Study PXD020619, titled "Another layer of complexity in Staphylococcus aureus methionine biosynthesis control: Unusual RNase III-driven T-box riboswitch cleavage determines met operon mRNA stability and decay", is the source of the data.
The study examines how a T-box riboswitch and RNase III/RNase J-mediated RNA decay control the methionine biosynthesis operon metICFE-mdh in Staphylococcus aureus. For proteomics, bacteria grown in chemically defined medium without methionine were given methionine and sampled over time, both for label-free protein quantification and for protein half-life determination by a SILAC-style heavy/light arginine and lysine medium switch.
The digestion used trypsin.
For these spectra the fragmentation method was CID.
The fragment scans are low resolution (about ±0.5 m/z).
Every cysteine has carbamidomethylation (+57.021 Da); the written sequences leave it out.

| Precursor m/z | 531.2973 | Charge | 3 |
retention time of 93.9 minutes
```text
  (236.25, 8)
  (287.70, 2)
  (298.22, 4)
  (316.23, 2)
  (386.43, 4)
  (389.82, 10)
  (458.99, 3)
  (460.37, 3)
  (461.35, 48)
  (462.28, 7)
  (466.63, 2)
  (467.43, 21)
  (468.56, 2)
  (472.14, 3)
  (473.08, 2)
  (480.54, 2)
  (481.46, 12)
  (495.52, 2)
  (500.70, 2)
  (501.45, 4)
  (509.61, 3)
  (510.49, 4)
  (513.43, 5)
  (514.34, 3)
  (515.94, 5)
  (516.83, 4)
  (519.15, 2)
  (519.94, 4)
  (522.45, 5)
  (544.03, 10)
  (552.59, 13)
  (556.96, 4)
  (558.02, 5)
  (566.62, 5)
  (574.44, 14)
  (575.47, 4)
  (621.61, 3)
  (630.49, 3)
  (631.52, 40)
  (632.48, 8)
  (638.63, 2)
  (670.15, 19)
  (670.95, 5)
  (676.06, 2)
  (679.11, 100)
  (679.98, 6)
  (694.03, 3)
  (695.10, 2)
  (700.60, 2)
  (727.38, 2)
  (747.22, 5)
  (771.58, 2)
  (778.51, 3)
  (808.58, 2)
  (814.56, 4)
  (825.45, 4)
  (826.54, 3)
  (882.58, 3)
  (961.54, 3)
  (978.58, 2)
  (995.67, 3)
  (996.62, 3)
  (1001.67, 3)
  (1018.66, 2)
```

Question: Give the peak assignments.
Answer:
| m/z | ion |
|---|---|
| 236.25 | b2 |
| 298.22 | y2 |
| 389.82 | y6²⁺ |
| 461.35 | y3 |
| 481.46 | b8²⁺ |
| 556.96 | y9²⁺ |
| 574.44 | y4 |
| 575.47 | y4+i |
| 630.49 | y10²⁺ |
| 631.52 | y5 |
| 632.48 | y5+i |
| 679.11 | y11²⁺ |
| 700.60 | b6 |
| 778.51 | y6 |
| 814.56 | b7 |
| 961.54 | b8 |
| 1018.66 | b9 |

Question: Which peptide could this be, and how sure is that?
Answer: VK(+8.01)PFYGNFGIYLR(+10.01)
Est. probability: 99%

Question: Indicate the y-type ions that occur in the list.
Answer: y2, y3, y4, y5, y6, y9, y10 and y11.

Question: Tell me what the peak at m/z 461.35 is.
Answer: What appears at m/z 461.35 is y3, namely the last 3 residues (YLR), charge 1+.

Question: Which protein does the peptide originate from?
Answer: Probable glycine dehydrogenase (decarboxylating) subunit 2 (gcvPB, A6QH79), residues 324 to 336.

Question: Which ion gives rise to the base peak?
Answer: Ion: y11²⁺. m/z: 679.11. Corresponds to the last 11 residues (PFYGNFGIYLR), charge 2+.